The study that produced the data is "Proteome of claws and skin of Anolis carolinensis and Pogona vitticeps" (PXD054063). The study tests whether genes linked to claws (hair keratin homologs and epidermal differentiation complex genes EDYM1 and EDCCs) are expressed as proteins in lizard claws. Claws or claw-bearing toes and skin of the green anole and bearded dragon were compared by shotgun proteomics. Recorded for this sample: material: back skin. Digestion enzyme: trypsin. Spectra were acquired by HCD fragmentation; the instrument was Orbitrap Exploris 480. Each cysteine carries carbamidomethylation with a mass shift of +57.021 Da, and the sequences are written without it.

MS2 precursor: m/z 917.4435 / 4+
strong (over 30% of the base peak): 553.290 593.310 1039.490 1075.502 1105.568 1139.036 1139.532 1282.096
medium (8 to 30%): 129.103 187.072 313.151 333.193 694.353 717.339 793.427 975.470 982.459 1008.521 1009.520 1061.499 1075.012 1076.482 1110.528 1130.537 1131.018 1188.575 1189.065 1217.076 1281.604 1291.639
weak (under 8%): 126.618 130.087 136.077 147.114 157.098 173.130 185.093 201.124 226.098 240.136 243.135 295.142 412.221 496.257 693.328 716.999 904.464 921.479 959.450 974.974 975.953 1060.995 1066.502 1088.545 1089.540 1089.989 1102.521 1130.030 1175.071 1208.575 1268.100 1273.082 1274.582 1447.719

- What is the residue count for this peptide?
  33 residues.

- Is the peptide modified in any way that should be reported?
  None to report.

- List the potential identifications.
  VTGLTEDHEYEFRVSAENAAGVGEPSQVTPYWK (confidence 99%)

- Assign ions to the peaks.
  - 147.11: y1
- 333.19: y2
- 496.26: y3
- 593.31: y4
- 694.35: y5
- 793.43: y6
- 921.48: y7
- 1008.52: y8
- 1105.57: y9
- 553.29: y9++
- 1291.64: y11
- 1447.72: y13
- 201.12: b2
- 982.46: b9
- 1039.49: b18++
- 693.33: b18+++
- 1075.01: b19++
- 717.00: b19+++
- 1110.53: b20++
- 1139.04: b21++
- 1188.58: b22++
- 1217.08: b23++
- 1281.60: b24++
- 129.10: y1-H2O
- 130.09: y1-NH3
- 904.46: y7-NH3
- 1088.55: y9-NH3
- 1274.58: y11-NH3
- 240.14: b3-H2O
- 1066.50: b19-NH3++
- 1130.03: b21-H2O++
- 1130.54: b21-NH3++
- 1208.58: b23-NH3++
- 1273.08: b24-NH3++
- 173.13: a2
- 157.10: int. GV
- 185.09: int. PS
- 187.07: int. GE
- 295.14: int. PSQ-H2O
- 313.15: int. PSQ
- 412.22: int. PSQV
- 136.08: Imm-Y
- 717.34: b19+++ M+1
- 1009.52: y8 M+1
- 1089.54: y9-NH3 M+1
- 1139.53: b21++ M+1
- 1282.10: b24++ M+1

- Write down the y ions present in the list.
  y1, y2, y3, y4, y5, y6, y7, y8, y9, y11 and y13.

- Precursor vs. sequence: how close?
  Calculated m/z 917.4391 implies an error of +4.8 ppm.